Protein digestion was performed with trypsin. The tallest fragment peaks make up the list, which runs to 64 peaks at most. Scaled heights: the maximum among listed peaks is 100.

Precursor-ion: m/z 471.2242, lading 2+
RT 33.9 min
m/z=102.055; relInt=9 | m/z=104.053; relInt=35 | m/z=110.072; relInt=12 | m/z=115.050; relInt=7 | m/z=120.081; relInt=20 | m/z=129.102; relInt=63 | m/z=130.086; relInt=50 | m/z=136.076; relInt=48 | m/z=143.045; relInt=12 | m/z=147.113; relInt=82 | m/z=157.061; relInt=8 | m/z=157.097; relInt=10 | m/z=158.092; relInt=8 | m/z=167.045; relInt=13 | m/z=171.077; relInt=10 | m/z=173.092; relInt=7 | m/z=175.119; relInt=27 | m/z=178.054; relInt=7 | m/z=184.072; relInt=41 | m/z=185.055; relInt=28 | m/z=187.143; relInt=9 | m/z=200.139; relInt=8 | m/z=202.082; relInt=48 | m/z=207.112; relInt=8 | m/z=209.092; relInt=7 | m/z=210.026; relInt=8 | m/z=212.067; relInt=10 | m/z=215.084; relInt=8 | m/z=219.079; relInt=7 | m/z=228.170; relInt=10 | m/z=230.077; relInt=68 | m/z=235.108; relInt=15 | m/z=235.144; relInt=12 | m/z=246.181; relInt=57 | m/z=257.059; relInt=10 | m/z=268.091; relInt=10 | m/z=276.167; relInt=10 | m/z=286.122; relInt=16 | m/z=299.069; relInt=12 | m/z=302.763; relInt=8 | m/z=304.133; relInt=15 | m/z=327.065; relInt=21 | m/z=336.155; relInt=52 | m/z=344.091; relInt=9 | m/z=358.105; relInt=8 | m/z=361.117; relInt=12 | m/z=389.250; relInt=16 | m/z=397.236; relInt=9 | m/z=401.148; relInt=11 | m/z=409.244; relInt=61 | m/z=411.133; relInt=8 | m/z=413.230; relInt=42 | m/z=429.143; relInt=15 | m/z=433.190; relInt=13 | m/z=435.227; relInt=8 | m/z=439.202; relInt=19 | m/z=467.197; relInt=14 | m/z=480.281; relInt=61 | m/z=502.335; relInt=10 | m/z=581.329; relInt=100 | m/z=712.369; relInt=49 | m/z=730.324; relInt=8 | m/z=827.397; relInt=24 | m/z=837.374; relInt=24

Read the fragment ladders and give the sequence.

Precursor neutral mass is 940.434 Da (m/z 471.2242, charge state 2+).

y ions: C-terminus first, starting mass water plus a proton (19.018):
y1 147.113: +128.095 = K
y2 246.181: +99.068 = V
y3 409.244: +163.063 = Y
y4 480.281: +71.037 = A
y5 581.329: +101.048 = T
y6 712.369: +131.040 = M
y7 827.397: +115.028 = D
From the last y ion to the intact peptide (MH+): 114.04 = N

b ions in order from the N-terminus, measured from a proton (1.007):
b2 230.077: +229.070 = a gap that fits D + N (order open)
b3 361.117: +131.040 = M

Calculated mass 940.432 Da; matched peptide NDMTAYVK.

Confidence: 0.99
Annotated peaks: 147.113 [y1]; 246.181 [y2]; 409.244 [y3]; 480.281 [y4]; 581.329 [y5]; 712.369 [y6]; 827.397 [y7]; 230.077 [b2]; 361.117 [b3]; 129.102 [y1-H2O]; 130.086 [y1-NH3]; 228.170 [y2-H2O]; 212.067 [b2-H2O]; 344.091 [b3-NH3]; 202.082 [a2]; 173.092 [TA internal]; 207.112 [AY-CO internal]; 235.108 [AY internal]; 286.122 [MTA-H2O internal]; 304.133 [MTA internal]; 336.155 [TAY internal]; 467.197 [MTAY internal]; 104.053 [Imm-M]; 136.076 [Imm-Y]